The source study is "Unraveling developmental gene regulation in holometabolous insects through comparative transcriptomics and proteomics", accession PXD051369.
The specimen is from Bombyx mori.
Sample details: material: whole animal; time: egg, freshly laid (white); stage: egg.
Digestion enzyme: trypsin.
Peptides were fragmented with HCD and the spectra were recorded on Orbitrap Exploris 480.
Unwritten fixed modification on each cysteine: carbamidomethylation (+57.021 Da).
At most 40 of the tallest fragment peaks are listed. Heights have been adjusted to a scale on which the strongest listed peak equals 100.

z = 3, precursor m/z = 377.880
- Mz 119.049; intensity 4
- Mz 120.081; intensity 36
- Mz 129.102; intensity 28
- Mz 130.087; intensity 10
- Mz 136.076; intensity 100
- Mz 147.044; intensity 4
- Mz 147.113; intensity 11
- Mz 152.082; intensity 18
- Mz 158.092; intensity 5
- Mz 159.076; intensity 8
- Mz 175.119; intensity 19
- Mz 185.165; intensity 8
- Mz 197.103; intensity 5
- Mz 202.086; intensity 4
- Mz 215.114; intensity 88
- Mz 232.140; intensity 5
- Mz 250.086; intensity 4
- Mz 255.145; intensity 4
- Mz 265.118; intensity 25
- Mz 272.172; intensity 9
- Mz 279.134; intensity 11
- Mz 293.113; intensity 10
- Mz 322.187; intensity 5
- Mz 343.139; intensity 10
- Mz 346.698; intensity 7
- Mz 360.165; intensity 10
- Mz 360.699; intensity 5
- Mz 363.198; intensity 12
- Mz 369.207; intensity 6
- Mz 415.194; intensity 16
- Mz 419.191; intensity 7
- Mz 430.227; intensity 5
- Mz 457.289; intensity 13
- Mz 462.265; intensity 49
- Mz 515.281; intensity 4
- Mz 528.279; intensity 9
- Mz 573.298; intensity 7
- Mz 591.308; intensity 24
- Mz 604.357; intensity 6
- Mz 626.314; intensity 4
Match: REELFGKPR
Confidence: 99%
Runners-up: none found
Mods: none; Chemical formula: C50H82N16O14; Monoisotopic mass: 1130.6196 Da; Intensity explained: 19%; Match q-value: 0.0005; Precursor neutral mass: 1130.618 Da; Order not fixed by the main ion series: R1-E3, G6-K7
Peak identities: 120.081 [F immonium], 158.092 [y1-NH3+], 175.119 [y1+], 255.145 [y2-NH3+], 272.172 [y2+], 415.194 [b3+], 457.289 [y4+], 528.279 [b4+], 604.357 [y5+]